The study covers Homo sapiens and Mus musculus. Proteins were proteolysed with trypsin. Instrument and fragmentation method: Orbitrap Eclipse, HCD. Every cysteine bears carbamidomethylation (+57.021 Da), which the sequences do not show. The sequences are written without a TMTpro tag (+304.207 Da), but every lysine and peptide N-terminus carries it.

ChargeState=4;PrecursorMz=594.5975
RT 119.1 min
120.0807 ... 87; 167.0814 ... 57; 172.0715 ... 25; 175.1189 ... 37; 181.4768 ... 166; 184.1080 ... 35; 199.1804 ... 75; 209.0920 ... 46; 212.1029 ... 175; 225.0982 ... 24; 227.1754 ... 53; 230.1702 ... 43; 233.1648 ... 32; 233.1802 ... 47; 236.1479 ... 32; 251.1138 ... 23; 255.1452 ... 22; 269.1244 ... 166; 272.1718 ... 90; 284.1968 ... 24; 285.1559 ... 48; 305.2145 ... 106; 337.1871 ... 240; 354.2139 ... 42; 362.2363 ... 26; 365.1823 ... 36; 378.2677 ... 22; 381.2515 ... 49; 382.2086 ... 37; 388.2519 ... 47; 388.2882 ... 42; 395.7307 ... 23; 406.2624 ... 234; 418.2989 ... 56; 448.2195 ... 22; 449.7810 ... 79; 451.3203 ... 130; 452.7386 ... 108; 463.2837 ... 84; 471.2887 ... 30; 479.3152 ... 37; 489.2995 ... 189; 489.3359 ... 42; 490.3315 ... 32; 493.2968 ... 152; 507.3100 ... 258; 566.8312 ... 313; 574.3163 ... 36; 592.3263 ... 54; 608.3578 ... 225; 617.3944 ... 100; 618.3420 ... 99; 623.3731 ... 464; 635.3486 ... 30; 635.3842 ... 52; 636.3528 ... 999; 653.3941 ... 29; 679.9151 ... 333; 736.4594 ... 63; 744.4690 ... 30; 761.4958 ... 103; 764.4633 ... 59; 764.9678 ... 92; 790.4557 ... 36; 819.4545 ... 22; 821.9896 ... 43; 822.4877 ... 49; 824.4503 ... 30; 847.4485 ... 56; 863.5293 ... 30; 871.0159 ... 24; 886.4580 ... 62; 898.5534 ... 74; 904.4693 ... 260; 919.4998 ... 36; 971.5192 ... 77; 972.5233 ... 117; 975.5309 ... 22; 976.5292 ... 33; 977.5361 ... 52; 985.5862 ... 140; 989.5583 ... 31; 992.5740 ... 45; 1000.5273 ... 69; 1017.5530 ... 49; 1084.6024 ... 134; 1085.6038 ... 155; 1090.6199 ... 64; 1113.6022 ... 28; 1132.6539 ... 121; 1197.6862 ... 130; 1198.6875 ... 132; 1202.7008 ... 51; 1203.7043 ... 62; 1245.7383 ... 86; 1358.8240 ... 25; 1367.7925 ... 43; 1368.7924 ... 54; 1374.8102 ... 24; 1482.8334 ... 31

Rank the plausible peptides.
TTEPNGLILFSHGKPR [confident, 99%]

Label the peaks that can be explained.
Imm-F 120.0807
int(NG) 172.0715
y1 175.1189
int(PN-28) 184.1080
int(LI-28) 199.1804
int(PN) 212.1029
int(SH) 225.0982
int(LI) 227.1754
y2-17 255.1452
int(PNG) 269.1244
y2 272.1718
int(GLI) 284.1968
int(NGL) 285.1559
cleaved tag 305.2145
a1 378.2677
y4^2 381.2515
int(PNGL) 382.2086
b1 406.2624
y5^2 449.7810
a2 479.3152
b2-18 489.2995
int(GK) 490.3315
y6^2 493.2968
b2 507.3100
y7^2 566.8312
a3 608.3578
b3-18 618.3420
y8^2 623.3731
b3 636.3528
y9^2 679.9151
y10^2 736.4594
y4-17 744.4690
y4 761.4958
y11^2 764.9678
a5 819.4545
y12^2 821.9896
y12^2+i 822.4877
b5 847.4485
b6-18 886.4580
y5 898.5534
b6 904.4693
y6 985.5862
a7 989.5583
b7-17 1000.5273
b7 1017.5530
b8-17 1113.6022
y7 1132.6539
y8 1245.7383
y9 1358.8240

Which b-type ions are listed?
b1, b2, b3, b5, b6 and b7.

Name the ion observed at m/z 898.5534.
What appears at m/z 898.5534 is y5, namely the last 5 residues (HGKPR), charge 1+.

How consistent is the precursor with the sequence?
Calculated m/z: 594.5977; error: -0.4 ppm.

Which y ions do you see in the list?
y1, y2, y4, y5, y6, y7, y8, y9, y10, y11 and y12.